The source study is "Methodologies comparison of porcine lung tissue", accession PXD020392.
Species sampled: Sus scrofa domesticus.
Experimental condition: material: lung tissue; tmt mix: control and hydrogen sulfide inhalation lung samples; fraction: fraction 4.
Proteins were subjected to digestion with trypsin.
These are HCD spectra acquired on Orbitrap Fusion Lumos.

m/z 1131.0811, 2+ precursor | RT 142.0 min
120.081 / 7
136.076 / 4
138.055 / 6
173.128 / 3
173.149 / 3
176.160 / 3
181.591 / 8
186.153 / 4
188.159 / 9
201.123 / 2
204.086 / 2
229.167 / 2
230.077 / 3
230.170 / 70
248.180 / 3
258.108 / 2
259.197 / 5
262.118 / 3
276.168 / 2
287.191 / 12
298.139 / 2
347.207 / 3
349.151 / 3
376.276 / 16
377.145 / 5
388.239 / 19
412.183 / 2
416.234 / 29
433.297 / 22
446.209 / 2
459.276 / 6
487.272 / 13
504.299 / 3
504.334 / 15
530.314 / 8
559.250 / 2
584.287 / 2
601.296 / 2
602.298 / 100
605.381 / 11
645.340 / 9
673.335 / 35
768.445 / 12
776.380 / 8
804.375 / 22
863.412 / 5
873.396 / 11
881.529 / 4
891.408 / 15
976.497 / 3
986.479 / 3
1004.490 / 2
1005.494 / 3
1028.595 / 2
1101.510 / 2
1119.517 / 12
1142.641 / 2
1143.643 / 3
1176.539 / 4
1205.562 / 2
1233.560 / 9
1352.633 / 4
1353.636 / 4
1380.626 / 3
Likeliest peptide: (+229.16)-GEADAMSLDGGFIYTAGK(+229.16)
Confidence: 0.65
Also possible: (+229.16)-GEADAMSLDGGFLYTAGK(+229.16) (0.30)
Precursor neutral mass: 2260.148 Da
Fragment annotation (top candidate): 376.28 (y1); 433.30 (y2); 504.33 (y3); 605.38 (y4); 768.45 (y5); 881.53 (y6); 1028.60 (y7); 1142.64 (y9); 287.19 (b1); 416.23 (b2); 487.27 (b3); 602.30 (b4); 673.34 (b5); 804.38 (b6); 891.41 (b7); 1004.49 (b8); 1119.52 (b9); 1176.54 (b10); 1233.56 (b11); 1380.63 (b12); 584.29 (b4-H2O); 873.40 (b7-H2O); 986.48 (b8-H2O); 1101.51 (b9-H2O); 259.20 (a1); 388.24 (a2); 459.28 (a3); 645.34 (a5); 776.38 (a6); 863.41 (a7); 976.50 (a8); 1205.56 (a11); 1352.63 (a12); 173.13 (internal SL-CO); 201.12 (internal SL); 230.08 (internal DGG); 258.11 (internal ADA); 262.12 (internal GGF); 377.15 (internal DGGF); 120.08 (imm F); 136.08 (imm Y); 230.17 (whole tag); 1005.49 (b8 isotope); 1353.64 (a12 isotope)